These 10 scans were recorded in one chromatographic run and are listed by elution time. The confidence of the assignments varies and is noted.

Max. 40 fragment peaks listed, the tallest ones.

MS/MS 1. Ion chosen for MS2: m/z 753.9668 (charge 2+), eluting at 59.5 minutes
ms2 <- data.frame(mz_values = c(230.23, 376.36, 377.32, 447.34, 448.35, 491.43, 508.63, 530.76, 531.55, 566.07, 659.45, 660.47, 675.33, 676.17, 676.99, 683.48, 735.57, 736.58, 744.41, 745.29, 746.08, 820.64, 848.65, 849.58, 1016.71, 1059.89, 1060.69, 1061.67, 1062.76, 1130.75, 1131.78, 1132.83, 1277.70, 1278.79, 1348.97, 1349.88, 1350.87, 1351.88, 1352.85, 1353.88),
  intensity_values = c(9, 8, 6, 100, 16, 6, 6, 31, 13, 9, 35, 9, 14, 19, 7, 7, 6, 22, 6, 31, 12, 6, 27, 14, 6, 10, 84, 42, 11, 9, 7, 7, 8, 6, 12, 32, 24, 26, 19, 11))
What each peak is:
376.36 → y1 +K[+229.1629]
447.34 → y2 +A
659.45 → y4 +PD
1016.71 → y5 +K[+229.1629]
1130.75 → y6 +N
566.07 → y6²⁺
377.32 → b1 +[+229.1629]-F
491.43 → b2 +N
848.65 → b3 +K[+229.1629]
1060.69 → b5 +PD
530.76 → b5²⁺
820.64 → a3
745.29 → prec-H2O²⁺
448.35 → y2 13C
660.47 → y4 13C
849.58 → b3 13C
1061.67 → b5 13C
First choice: [+229.1629]-FNK[+229.1629]PDAK[+229.1629]
ID confidence: confident, 98%
Molecular formula: C61[13C]12H118N13[15N]3O17; Bonds covered: 5 of 6; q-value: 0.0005

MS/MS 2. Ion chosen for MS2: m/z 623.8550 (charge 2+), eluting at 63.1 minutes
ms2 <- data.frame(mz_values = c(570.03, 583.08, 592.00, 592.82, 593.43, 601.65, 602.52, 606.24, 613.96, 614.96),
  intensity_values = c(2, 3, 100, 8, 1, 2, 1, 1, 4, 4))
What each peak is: -
First choice: [+229.1629]-M[+15.9949]LEAIATPR
ID confidence: tentative, 60%
Competing matches: something unlisted - tentative, 40%

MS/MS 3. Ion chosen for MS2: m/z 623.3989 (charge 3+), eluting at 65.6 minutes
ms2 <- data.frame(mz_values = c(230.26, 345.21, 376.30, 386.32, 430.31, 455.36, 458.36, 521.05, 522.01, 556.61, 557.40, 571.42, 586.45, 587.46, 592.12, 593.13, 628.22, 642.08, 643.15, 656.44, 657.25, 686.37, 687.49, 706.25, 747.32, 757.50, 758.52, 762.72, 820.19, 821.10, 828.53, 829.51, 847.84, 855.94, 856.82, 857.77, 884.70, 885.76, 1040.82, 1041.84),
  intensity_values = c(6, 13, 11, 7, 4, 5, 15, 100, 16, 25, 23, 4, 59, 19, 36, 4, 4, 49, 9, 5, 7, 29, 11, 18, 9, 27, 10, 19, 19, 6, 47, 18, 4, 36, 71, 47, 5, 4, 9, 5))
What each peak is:
376.30 → y1 +K[+229.1629]
586.45 → y3 +PI
1040.82 → y5 +PK[+229.1629]
521.05 → y5²⁺
556.61 → y6²⁺ +A
592.12 → y7²⁺ +A
656.44 → y8²⁺ +E
706.25 → y9²⁺ +V
762.72 → y10²⁺ +L
345.21 → b1 +[+229.1629]-D
458.36 → b2 +L
686.37 → b4 +VE
757.50 → b5 +A
828.53 → b6 +A
642.08 → b8²⁺ +PK[+229.1629]
747.32 → b10²⁺ +PI
430.31 → a2
587.46 → y3 13C
687.49 → b4 13C
758.52 → b5 13C
829.51 → b6 13C
1041.84 → y5 13C
First choice: [+229.1629]-DLVEAAPK[+229.1629]PIK[+229.1629]
ID confidence: confident, 99%
Molecular formula: C78[13C]12H153N16[15N]3O22; Bonds covered: 8 of 10; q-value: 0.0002

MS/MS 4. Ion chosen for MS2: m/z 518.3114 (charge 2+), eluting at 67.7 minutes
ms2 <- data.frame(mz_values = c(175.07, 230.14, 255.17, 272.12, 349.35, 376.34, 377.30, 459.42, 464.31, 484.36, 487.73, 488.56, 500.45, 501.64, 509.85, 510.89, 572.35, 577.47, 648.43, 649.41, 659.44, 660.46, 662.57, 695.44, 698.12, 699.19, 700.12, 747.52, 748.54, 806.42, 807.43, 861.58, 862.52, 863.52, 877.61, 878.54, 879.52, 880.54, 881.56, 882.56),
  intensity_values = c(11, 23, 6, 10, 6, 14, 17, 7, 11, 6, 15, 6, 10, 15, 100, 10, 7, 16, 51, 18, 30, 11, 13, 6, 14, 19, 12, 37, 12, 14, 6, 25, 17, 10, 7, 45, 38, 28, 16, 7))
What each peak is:
175.07 → y1 +R
459.42 → y4 +AVN
230.14 → y4²⁺
572.35 → y5 +L
659.44 → y6 +S
377.30 → b1 +[+229.1629]-F
464.31 → b2 +S
577.47 → b3 +L
648.43 → b4 +A
747.52 → b5 +V
861.58 → b6 +N
272.12 → y2-NH3
349.35 → a1
649.41 → b4 13C
660.46 → y6 13C
748.54 → b5 13C
862.52 → b6 13C
First choice: [+229.1629]-FSLAVNR
ID confidence: confident, 99%
Molecular formula: C44[13C]4H79N12[15N]O12; Bonds covered: 6 of 6; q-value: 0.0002

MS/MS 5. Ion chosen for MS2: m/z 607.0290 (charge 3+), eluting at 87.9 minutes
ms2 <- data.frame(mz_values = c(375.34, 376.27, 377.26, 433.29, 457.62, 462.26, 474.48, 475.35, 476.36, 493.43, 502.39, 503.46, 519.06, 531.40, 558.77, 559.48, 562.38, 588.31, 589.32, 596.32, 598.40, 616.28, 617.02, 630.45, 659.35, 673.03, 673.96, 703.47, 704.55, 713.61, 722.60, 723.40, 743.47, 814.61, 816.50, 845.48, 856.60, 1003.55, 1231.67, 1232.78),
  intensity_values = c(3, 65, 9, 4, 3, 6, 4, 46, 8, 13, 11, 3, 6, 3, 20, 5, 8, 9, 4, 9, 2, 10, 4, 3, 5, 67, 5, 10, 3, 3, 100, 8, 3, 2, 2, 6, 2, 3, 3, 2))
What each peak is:
376.27 → y1 +K[+229.1629]
475.35 → y2 +V
588.31 → y3 +L
703.47 → y4 +D
816.50 → y5 +L
531.40 → b3 +[+229.1629]-LST
659.35 → b4 +Q
845.48 → b5 +W
1003.55 → b7 +SA
502.39 → b7²⁺
558.77 → b8²⁺ +L
1231.67 → b9 +D
616.28 → b9²⁺
673.03 → b10²⁺ +L
722.60 → b11²⁺ +V
493.43 → b7-H2O²⁺
377.26 → y1 13C
476.36 → y2 13C
589.32 → y3 13C
704.55 → y4 13C
1232.78 → b9 13C
First choice: [+229.1629]-LSTQWSALDLVK[+229.1629]
ID confidence: confident, 99%
Molecular formula: C78[13C]8H141N17[15N]2O23; Bonds covered: 8 of 11; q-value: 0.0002

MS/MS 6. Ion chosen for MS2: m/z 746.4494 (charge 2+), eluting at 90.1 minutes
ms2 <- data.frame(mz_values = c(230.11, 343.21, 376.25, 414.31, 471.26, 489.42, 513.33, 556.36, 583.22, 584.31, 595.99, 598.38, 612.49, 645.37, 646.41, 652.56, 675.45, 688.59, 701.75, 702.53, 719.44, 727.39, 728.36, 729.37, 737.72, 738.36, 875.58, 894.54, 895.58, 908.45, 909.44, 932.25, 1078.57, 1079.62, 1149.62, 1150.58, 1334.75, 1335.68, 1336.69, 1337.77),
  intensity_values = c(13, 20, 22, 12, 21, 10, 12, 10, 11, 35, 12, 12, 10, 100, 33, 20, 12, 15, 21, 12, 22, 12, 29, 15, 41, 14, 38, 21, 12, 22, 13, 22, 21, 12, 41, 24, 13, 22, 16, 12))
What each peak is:
598.38 → y5
908.45 → y7 +YF
1078.57 → y9 +GI
1149.62 → y10 +A
343.21 → b1 +[+229.1629]-I
414.31 → b2 +A
471.26 → b3 +G
584.31 → b4 +I
894.54 → b6 +YF
727.39 → y6-H2O
728.36 → y6-NH3
556.36 → a4
719.44 → a5
737.72 → prec-H2O²⁺
738.36 → prec-NH3²⁺
895.58 → b6 13C
909.44 → y7 13C
1079.62 → y9 13C
1150.58 → y10 13C
First choice: [+229.1629]-IAGIYFPVLNR
ID confidence: confident, 99%
Molecular formula: C69[13C]4H115N16[15N]O16; Bonds covered: 5 of 10; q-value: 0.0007

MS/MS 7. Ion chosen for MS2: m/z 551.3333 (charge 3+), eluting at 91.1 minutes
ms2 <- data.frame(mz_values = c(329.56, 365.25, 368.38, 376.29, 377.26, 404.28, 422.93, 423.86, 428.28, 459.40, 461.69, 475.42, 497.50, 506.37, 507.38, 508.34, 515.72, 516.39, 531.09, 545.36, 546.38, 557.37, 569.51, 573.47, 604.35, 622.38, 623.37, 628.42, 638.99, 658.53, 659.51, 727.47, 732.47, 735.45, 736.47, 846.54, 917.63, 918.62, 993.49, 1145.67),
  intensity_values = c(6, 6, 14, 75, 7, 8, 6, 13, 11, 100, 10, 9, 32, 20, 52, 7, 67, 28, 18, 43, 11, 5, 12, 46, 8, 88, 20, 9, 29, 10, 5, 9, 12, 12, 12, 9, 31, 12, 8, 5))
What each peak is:
376.29 → y1 +K[+229.1629]
507.38 → y2 +M
622.38 → y3 +D
735.45 → y4 +L
368.38 → y4²⁺
569.51 → b3 +[+229.1629]-LLL
732.47 → b4 +Y
846.54 → b5 +N
423.86 → b5²⁺
917.63 → b6 +A
459.40 → b6²⁺
515.72 → b7²⁺ +L
1145.67 → b8 +D
573.47 → b8²⁺
638.99 → b9²⁺ +M
604.35 → y3-H2O
428.28 → a2
545.36 → prec-H2O³⁺
377.26 → y1 13C
508.34 → y2 13C
623.37 → y3 13C
918.62 → b6 13C
First choice: [+229.1629]-LLLYNALDMK[+229.1629]
ID confidence: confident, 99%
Molecular formula: C71[13C]8H132N14[15N]2O19S; Bonds covered: 7 of 9; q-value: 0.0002

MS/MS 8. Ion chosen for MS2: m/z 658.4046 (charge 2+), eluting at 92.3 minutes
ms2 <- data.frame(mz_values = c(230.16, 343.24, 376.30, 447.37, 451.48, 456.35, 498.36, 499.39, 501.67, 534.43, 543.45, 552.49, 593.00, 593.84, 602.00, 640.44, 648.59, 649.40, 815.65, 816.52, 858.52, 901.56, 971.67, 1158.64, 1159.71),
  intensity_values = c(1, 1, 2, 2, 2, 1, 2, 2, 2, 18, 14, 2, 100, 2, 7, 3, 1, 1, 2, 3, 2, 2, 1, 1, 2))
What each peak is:
858.52 → b6
971.67 → b7 +L
First choice: [+229.1629]-ELIAAMLAVR
ID confidence: tentative, 60%
Competing matches: something unlisted - tentative, 40%

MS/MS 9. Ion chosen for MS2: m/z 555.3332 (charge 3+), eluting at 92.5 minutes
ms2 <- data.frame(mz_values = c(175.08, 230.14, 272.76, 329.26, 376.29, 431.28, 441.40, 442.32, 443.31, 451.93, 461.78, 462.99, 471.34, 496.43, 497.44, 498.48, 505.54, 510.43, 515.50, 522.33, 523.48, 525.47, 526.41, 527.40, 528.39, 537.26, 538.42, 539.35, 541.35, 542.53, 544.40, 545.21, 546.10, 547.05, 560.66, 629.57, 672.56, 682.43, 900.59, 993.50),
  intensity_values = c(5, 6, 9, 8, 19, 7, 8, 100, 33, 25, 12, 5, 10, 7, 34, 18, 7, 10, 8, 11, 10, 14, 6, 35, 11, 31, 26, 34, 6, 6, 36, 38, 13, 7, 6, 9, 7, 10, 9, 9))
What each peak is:
376.29 → y1 +K[+229.1629]
544.40 → y3 +PA
272.76 → y3²⁺
431.28 → y6²⁺ +VFA
451.93 → b6²⁺
525.47 → b7²⁺ +F
527.40 → y3-NH3
528.39 → y3-NH3 13C
First choice: [+229.1629]-SMLELVFAPAK[+229.1629]
ID confidence: fairly confident, 90%
Molecular formula: C72[13C]8H132N14[15N]2O19S; Bonds covered: 5 of 10; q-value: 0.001

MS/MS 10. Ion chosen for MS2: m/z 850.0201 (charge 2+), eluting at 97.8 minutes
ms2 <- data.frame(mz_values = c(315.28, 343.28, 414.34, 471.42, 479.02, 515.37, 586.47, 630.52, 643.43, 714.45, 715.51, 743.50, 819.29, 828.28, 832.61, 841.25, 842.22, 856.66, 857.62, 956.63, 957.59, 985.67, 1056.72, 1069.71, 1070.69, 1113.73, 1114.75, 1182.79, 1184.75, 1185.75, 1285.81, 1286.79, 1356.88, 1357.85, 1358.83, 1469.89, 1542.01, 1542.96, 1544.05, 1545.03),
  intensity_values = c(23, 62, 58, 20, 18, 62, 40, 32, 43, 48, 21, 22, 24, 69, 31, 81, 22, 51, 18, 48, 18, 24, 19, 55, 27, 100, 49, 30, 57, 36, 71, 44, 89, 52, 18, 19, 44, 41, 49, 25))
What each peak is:
630.52 → y5
743.50 → y6 +L
856.66 → y7 +L
985.67 → y8 +E
1056.72 → y9 +A
1113.73 → y10 +G
1184.75 → y11 +A
1285.81 → y12 +T
1356.88 → y13 +A
343.28 → b1 +[+229.1629]-L
414.34 → b2 +A
515.37 → b3 +T
586.47 → b4 +A
643.43 → b5 +G
714.45 → b6 +A
956.63 → b8 +EL
1069.71 → b9 +L
1182.79 → b10 +L
315.28 → a1
841.25 → prec-H2O²⁺
715.51 → b6 13C
857.62 → y7 13C
957.59 → b8 13C
1070.69 → b9 13C
1114.75 → y10 13C
1185.75 → y11 13C
1286.79 → y12 13C
1357.85 → y13 13C
First choice: [+229.1629]-LATAGAELLLQTLR
ID confidence: confident, 99%
Molecular formula: C73[13C]4H136N19[15N]O22; Bonds covered: 10 of 13; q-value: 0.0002

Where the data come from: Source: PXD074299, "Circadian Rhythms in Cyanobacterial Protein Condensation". Derived from Synechococcus elongatus PCC 7942 = FACHB-805. Pellet and supernatant proteins chloroform-methanol extracted, trypsin digested, TMT labelled and fractionated; nano C18 Reprosil column, 180 min ACN gradient, Orbitrap Fusion Lumos DDA top20 HCD. Recorded for this sample: strain: PCC 7942; time: dusk; extract: insoluble pellet fraction. The digesting enzyme was trypsin. The instrument in this experiment was Orbitrap Fusion Lumos; ions were fragmented by CID. Expect fragment mass errors of up to 0.5 m/z.